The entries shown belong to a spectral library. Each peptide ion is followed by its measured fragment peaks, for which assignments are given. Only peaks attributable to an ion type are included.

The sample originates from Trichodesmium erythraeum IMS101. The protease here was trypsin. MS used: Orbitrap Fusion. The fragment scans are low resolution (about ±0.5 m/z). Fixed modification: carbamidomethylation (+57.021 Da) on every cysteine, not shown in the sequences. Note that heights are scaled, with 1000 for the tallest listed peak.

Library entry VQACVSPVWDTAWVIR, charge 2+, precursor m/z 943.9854
200.01; 193 <a2>
228.02; 677 <b2>
288.14; 190 <y2>
459.09; 300 <b4>
627.24; 418 <b6-H2O or y5-NH3>
745.26; 499 <y6>
746.36; 273 <y6 isotope>
860.31; 460 <y7>
1046.44; 436 <y8>
1127.45; 213 <y9-H2O>
1242.54; 1000 <y10>
1329.64; 415 <y11>
Posterior probability: 99%